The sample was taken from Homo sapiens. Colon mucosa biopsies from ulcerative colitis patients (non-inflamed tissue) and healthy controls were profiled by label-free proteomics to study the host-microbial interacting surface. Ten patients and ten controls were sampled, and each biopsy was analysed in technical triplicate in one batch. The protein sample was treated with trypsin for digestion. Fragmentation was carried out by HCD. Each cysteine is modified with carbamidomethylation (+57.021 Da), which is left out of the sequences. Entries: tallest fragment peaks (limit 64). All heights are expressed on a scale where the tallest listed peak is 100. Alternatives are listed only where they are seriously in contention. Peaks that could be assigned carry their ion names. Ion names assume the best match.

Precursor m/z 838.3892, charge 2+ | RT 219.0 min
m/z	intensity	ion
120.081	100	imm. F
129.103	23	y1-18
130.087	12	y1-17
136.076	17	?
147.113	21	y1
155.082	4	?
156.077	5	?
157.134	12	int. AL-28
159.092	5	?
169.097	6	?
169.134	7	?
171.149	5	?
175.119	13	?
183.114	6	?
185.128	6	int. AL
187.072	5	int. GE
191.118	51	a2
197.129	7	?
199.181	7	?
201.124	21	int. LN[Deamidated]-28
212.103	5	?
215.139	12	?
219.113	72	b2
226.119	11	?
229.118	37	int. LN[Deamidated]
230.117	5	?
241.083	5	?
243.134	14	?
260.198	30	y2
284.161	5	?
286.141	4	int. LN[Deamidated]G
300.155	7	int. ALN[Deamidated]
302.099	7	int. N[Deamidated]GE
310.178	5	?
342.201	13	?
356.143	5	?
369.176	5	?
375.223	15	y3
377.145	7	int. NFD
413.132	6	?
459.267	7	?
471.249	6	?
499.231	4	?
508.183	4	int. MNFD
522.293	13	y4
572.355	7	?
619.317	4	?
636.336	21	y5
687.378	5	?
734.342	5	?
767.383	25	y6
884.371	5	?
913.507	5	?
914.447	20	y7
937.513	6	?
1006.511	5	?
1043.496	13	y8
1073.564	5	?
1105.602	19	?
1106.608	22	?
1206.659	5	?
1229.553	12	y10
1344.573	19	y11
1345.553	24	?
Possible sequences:
1. FALN[Deamidated]GEEFMNFDLK, near certain, 99%
Modifications: deamidation on N4
Molecular formula: C77H110N16O24S
Monoisotopic mass: 1674.7600 Da
Mass error: +2.3 ppm
Protein match: IgG receptor FcRn large subunit p51 (FCGRT, P55899)
Organism: Homo sapiens